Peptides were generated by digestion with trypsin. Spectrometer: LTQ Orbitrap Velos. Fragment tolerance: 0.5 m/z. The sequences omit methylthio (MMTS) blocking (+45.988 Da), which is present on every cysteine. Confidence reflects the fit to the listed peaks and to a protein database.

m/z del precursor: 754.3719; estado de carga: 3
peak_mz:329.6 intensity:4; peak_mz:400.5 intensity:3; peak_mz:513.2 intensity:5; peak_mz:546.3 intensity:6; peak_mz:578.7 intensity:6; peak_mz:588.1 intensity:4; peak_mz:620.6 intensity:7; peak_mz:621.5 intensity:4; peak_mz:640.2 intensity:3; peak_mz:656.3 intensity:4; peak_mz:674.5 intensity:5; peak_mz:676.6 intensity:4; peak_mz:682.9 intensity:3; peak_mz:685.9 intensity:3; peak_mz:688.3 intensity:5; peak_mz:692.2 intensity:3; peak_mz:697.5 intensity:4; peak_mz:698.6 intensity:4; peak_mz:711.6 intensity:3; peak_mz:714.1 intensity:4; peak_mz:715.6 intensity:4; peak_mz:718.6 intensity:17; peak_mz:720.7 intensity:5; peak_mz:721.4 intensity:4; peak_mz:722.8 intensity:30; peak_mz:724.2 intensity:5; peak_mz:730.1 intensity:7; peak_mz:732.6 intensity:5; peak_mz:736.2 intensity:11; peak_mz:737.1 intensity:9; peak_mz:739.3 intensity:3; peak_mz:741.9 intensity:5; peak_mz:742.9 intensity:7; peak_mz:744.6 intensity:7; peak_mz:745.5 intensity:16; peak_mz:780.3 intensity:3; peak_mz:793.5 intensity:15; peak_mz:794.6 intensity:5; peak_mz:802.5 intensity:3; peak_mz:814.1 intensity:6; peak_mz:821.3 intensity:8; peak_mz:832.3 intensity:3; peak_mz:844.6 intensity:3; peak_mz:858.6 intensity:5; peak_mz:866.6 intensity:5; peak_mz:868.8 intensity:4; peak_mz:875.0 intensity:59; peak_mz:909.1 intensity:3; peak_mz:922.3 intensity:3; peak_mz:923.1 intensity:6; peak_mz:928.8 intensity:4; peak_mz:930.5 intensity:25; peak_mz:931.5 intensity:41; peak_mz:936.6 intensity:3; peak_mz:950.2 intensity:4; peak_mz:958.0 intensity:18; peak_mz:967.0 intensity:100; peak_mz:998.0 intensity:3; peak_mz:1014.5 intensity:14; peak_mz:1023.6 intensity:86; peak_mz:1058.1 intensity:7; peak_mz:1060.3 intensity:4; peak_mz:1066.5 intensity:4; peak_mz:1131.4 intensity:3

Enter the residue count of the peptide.
19 residues long.

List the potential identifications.
SQIALYNDKYDEFQQALSK, very high

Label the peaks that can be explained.
546.3 (y(5)), 674.5 (y(6)), 821.3 (y(7)), 736.2 (y(12)^2), 793.5 (y(13)^2), 875.0 (y(14)^2), 931.5 (y(15)^2), 967.0 (y(16)^2), 1023.6 (y(17)^2), 513.2 (b(5)), 1058.1 (b(18)^2), 958.0 (b(16)^2 or y(16)-H2O^2), 1014.5 (b(17)^2 or y(17)-H2O^2)

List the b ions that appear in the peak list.
b5 and b18.

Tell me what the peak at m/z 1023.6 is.
mz=1023.6; ion=y(17)^2; description=the last 17 residues (IALYNDKYDEFQQALSK), charge 2+